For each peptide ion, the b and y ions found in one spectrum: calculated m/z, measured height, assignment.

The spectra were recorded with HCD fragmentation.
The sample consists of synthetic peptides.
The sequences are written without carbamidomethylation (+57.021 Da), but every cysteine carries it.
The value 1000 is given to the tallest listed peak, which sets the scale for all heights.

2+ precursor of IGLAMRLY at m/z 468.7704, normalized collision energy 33
(171.11 140) (b2)
(182.08 80) (y1)
(284.20 50) (b3)
(295.17 10) (y2)
(355.23 10) (b4)
(451.27 40) (y3)
(582.31 250) (y4)
(642.38 50) (b6)
(653.34 580) (y5)
(766.43 240) (y6)
(823.45 1000) (y7)

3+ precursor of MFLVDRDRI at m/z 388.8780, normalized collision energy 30
(132.10 40) (y1)
(279.12 100) (b2)
(280.17 710) (y4 2+)
(288.20 60) (y2)
(337.68 110) (y5 2+)
(387.22 290) (y6 2+)
(392.20 20) (b3)
(403.23 20) (y3)
(443.76 990) (y7 2+)
(517.29 1000) (y8 2+)
(559.33 30) (y4)
(674.36 40) (y5)
(773.43 30) (y6)

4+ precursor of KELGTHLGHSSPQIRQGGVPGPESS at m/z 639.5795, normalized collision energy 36
(106.05 458) (y1)
(193.08 729) (y2)
(258.14 125) (b2)
(371.23 62) (b3)
(419.18 271) (y4)
(476.20 104) (y5)
(487.26 188) (b9 2+)
(529.30 83) (b5)
(530.78 167) (b10 2+)
(573.25 791) (y6)
(609.66 83) (b17 3+)
(628.67 833) (b18 3+)
(656.34 167) (y13 2+)
(661.69 1000) (b19 3+)
(666.36 104) (b6)
(713.05 583) (b21 3+)
(779.44 167) (b7)
(788.41 104) (b23 3+)
(836.46 313) (b8)
(942.50 646) (b18 2+)
(992.03 729) (b19 2+)
(1069.07 188) (b21 2+)

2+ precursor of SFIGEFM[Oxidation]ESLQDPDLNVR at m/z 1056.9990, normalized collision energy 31
(175.12 80) (y1)
(235.11 200) (b2)
(274.19 60) (y2)
(348.19 50) (b3)
(388.23 120) (y3)
(405.21 40) (b4)
(501.31 230) (y4)
(534.26 50) (b5)
(616.34 20) (y5)
(681.32 30) (b6)
(713.39 1000) (y6)
(828.42 260) (y7)
(939.95 20) (y16 2+)
(956.48 220) (y8)
(1069.56 130) (y9)
(1156.60 200) (y10)
(1285.64 140) (y11)
(1432.67 50) (y12)
(1579.74 30) (y13)

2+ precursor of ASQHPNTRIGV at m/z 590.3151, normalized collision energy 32
(159.08 10) (b2)
(378.72 30) (y7 2+)
(424.19 120) (b4)
(446.72 30) (b8 2+)
(447.25 140) (y8 2+)
(503.26 20) (b9 2+)
(511.28 20) (y9 2+)
(531.78 20) (b10 2+)
(545.34 20) (y5)
(554.80 50) (y10 2+)
(659.38 50) (y6)
(756.44 1000) (y7)
(893.50 140) (y8)

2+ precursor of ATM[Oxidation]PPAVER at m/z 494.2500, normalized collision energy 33
(173.09 70) (b2)
(175.12 70) (y1)
(286.16 70) (y5 2+)
(304.16 10) (y2)
(320.13 20) (b3)
(334.69 160) (y6 2+)
(403.23 10) (y3)
(408.21 50) (y7 2+)
(474.27 40) (y4)
(571.32 230) (y5)
(668.37 1000) (y6)
(815.41 60) (y7)

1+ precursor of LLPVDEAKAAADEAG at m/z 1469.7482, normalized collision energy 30
(227.18 110) (b2)
(324.23 100) (b3)
(423.30 50) (b4)
(538.32 40) (b5)
(667.37 200) (b6)
(732.35 670) (y8)
(738.40 430) (b7)
(803.39 430) (y9)
(866.50 210) (b8)
(932.43 320) (y10)
(937.54 970) (b9)
(1008.57 570) (b10)
(1047.46 240) (y11)
(1243.58 1000) (y13)
(1323.68 270) (b13)
(1356.66 40) (y14)

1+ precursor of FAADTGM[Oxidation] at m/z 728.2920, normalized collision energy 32
(166.05 890) (y1)
(219.11 770) (b2)
(223.07 1000) (y2)
(290.15 220) (b3)
(324.12 760) (y3)
(405.18 320) (b4)
(439.15 180) (y4)
(506.22 130) (b5)
(510.19 130) (y5)

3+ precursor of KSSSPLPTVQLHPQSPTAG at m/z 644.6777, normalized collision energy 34
(147.08 1000) (y2)
(216.13 130) (b2)
(244.13 40) (b5 2+)
(248.12 40) (y3)
(303.17 50) (b3)
(345.18 180) (y4)
(349.20 50) (b7 2+)
(390.20 320) (b4)
(432.21 60) (y5)
(449.26 40) (b9 2+)
(487.25 130) (b5)
(600.34 840) (b6)
(638.36 210) (b12 2+)
(657.32 50) (y7)
(686.88 60) (b13 2+)
(750.91 470) (b14 2+)
(771.92 60) (y15 2+)
(794.43 950) (b15 2+)
(798.44 280) (b8)
(893.48 370) (b17 2+)
(897.50 140) (b9)
(902.47 40) (y18 2+)
(1025.56 110) (b10)
(1138.65 190) (b11)
(1275.71 450) (b12)